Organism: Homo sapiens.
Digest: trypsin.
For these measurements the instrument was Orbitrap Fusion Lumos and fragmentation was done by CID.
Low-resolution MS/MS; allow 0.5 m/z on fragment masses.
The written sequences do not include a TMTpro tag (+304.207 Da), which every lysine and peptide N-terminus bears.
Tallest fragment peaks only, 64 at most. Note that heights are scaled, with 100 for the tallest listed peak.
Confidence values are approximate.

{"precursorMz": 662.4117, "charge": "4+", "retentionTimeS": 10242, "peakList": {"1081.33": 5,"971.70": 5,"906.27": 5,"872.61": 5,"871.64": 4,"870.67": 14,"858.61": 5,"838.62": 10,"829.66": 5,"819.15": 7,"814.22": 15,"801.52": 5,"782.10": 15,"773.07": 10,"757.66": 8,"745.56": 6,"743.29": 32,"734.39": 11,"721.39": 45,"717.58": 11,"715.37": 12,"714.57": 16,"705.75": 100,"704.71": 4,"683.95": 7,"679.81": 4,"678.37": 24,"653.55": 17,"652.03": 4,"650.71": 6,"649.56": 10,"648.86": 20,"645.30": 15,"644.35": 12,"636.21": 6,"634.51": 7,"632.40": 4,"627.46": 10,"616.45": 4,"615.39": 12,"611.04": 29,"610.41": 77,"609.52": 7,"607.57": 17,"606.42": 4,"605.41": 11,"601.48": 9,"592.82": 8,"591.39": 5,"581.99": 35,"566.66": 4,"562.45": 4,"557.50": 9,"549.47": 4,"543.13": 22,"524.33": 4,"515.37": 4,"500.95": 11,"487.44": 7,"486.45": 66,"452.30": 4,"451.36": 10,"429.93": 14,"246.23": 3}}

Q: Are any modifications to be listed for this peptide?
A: No modifications to list.

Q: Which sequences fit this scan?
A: TILLLLLETLGDKEPTIR (very strong)

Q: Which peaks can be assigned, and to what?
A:
486.45 y(4)
615.39 y(5) +E
524.33 y(6)^2+ +K
581.99 y(7)^2+ +D
610.41 y(8)^2+ +G
717.58 y(10)^2+ +TL
782.10 y(11)^2+ +E
838.62 y(12)^2+ +L
632.40 b(3) +TIL
745.56 b(4) +L
858.61 b(5) +L
429.93 b(5)^2+
971.70 b(6) +L
543.13 b(7)^2+ +L
607.57 b(8)^2+ +E
714.57 b(10)^2+ +TL
743.29 b(11)^2+ +G
1081.33 b(14)^2+ +DKE
773.07 y(11)-H2O^2+
648.86 b(9)-H2O^2+
705.75 b(10)-H2O^2+
487.44 y(4) iso1
616.45 y(5) iso1